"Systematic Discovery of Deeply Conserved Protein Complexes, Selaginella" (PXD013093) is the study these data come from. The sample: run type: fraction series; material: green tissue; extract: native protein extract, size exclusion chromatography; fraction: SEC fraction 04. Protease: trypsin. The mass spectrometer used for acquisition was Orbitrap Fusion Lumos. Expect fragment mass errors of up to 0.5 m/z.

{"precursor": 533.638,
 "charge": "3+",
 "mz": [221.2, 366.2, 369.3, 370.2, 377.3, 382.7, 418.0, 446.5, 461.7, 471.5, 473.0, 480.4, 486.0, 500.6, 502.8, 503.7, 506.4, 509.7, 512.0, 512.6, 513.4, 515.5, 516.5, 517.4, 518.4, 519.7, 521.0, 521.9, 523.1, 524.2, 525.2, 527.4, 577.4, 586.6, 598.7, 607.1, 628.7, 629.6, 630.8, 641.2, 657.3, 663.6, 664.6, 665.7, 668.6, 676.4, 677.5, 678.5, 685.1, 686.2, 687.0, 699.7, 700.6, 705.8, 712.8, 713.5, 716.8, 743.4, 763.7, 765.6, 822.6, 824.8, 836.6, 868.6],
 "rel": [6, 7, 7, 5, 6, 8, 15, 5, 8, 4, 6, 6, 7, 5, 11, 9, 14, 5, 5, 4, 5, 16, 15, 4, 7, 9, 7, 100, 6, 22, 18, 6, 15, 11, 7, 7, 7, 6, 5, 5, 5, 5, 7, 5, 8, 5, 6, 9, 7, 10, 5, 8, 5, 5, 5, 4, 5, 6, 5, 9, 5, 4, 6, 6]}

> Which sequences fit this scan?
{"LGVVPVVVASTAEMAR": "secure, 99%"}

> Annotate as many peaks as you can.
377.3 is y3 | 506.4 is y4 | 577.4 is y5 | 678.5 is y6 | 765.6 is y7 | 836.6 is y8 | 664.6 is b7 | 763.7 is b8 | 382.7 is b8++ | 418.0 is b9++ | 512.0 is b11++ | 668.6 is b14-H2O++